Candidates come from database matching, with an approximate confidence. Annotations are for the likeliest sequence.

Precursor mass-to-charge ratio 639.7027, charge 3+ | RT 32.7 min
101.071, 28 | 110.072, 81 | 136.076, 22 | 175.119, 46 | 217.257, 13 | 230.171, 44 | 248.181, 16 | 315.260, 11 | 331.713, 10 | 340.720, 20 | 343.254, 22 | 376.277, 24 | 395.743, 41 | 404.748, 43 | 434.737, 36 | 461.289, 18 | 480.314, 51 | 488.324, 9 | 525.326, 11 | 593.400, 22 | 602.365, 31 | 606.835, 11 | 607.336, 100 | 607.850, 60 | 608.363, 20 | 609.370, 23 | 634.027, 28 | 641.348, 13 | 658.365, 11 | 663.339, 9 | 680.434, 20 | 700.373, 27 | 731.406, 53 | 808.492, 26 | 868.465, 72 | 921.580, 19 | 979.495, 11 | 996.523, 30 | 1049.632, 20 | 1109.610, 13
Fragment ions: 175.12: y1, 488.32: y4, 602.37: y5, 731.41: y6, 868.47: y7, 434.74: y7++, 996.52: y8, 1109.61: y9, 343.25: b1, 480.31: b2, 593.40: b3, 680.43: b4, 340.72: b4++, 808.49: b5, 404.75: b5++, 921.58: b6, 461.29: b6++, 1049.63: b7, 525.33: b7++, 658.37: b9++, 979.50: y8-NH3, 331.71: b4-H2O++, 395.74: b5-H2O++, 315.26: a1, 634.03: parent-NH3+++, 101.07: Q immonium, 110.07: H immonium, 230.17: whole tag
Peptide matches:
1) [TMT6plex]-LHISQLQHENSILR (0.99)
Molecular formula: C81[13C]4H142N25[15N]O24
Monoisotopic mass: 1916.0795 Da
Precursor mass error: +3.5 ppm
Stretches of unproven order: S11-L13

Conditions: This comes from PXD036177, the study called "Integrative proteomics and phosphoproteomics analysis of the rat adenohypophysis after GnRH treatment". The origin of the sample is Rattus norvegicus. Sample conditions: material: adenohypophysis; multiplexed conditions: negative control and GnRH (gonadorelin) treated. Proteins were subjected to digestion with trypsin. Instrument: Q Exactive HF, HCD.